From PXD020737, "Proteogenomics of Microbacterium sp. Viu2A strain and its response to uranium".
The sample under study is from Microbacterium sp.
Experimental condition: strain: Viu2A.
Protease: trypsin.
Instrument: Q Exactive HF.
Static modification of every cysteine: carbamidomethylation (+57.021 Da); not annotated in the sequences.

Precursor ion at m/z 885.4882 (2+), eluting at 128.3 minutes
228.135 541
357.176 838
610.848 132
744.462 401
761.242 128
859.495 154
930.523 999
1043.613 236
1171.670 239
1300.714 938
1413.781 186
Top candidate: LNEIEQIADEITIIR
Chance of being right: 0.99
Mods: none; Molecular formula: C77H132N20O27; Theoretical neutral mass: 1768.9571 Da; Mass error: +2.7 ppm; Matched intensity: 95%; Precursor neutral mass: 1768.962 Da; Stretches of unproven order: L1-N2, E10-R15
Peak assignments: 930.523 [y8]; 1300.714 [y11]; 357.176 [b3]; 228.135 [b2]; 744.462 [y6]; 1171.670 [y10]; 1043.613 [y9]; 1413.781 [y12]; 859.495 [y7]